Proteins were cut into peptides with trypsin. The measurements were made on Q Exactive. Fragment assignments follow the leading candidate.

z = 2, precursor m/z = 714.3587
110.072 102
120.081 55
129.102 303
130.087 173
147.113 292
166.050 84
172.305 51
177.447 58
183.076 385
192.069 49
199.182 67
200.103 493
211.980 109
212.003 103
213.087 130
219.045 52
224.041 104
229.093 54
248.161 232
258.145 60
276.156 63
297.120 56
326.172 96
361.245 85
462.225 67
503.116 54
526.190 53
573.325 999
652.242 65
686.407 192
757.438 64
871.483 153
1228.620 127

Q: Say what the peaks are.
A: y1 +K = 147.113, y2 +T = 248.161, y3 +I = 361.245, y5 +PD = 573.325, y6 +L = 686.407, y7 +A = 757.438, y8 +N = 871.483, y11 +NNE = 1228.620, b2 +AQ = 200.103, y1-18 = 129.102, y1-17 = 130.087, b2-17 = 183.076, b3-17 = 297.120, int. PD = 213.087, int. NN = 229.093, int. LPD = 326.172

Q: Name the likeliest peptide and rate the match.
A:
- AQNNENALPDITK, 99%

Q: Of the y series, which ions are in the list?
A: y1, y2, y3, y5, y6, y7, y8 and y11.